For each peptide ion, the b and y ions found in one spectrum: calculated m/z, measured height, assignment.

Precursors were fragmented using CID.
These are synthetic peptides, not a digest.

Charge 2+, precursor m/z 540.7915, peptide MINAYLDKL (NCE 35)
245.132: 26 [b2]
260.197: 10 [y2]
326.189: 1 [y5²⁺]
359.175: 13 [b3]
375.224: 10 [y3]
418.729: 4 [y7²⁺]
430.212: 13 [b4]
475.244: 41 [b8²⁺]
475.271: 41 [y8²⁺]
488.308: 17 [y4]
593.275: 15 [b5]
651.371: 24 [y5]
706.359: 12 [b6]
722.408: 21 [y6]
821.386: 21 [b7]
836.451: 100 [y7]
949.481: 28 [b8]
949.535: 28 [y8]

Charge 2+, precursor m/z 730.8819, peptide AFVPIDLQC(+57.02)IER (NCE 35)
219.113: 3 [b2]
304.162: 1 [y2]
318.181: 5 [b3]
415.234: 1 [b4]
417.246: 1 [y3]
467.227: 1 [y7²⁺]
528.318: 2 [b5]
572.295: 100 [y9²⁺]
577.276: 3 [y4]
621.829: 18 [y10²⁺]
643.345: 1 [b6]
695.363: 1 [y11²⁺]
705.335: 4 [y5]
756.429: 1 [b7]
818.419: 2 [y6]
884.488: 2 [b8]
933.446: 5 [y7]
1044.518: 1 [b9]
1046.530: 2 [y8]
1143.583: 31 [y9]
1157.602: 1 [b10]
1242.651: 1 [y10]
1286.645: 1 [b11]

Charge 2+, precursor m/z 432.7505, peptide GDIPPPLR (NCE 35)
173.056: 1 [b2]
175.119: 1 [y1]
241.658: 1 [y4²⁺]
286.140: 18 [b3]
288.203: 1 [y2]
290.184: 100 [y5²⁺]
346.726: 10 [y6²⁺]
383.193: 4 [b4]
385.256: 1 [y3]
404.240: 1 [y7²⁺]
480.245: 1 [b5]
482.309: 6 [y4]
577.298: 1 [b6]
579.361: 46 [y5]
690.382: 1 [b7]
692.445: 1 [y6]

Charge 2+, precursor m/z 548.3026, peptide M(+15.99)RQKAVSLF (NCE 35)
166.086: 5 [y1]
279.170: 12 [y2]
280.652: 3 [b4²⁺]
304.144: 4 [b2]
316.171: 4 [b5²⁺]
365.705: 28 [b6²⁺]
366.202: 28 [y3]
409.221: 9 [b7²⁺]
432.202: 6 [b3]
465.271: 49 [y4]
465.763: 100 [b8²⁺]
474.785: 18 [y8²⁺]
536.308: 3 [y5]
560.297: 11 [b4]
631.334: 15 [b5]
664.403: 2 [y6]
730.403: 55 [b6]
792.461: 1 [y7]
817.435: 9 [b7]
930.519: 4 [b8]
948.562: 1 [y8]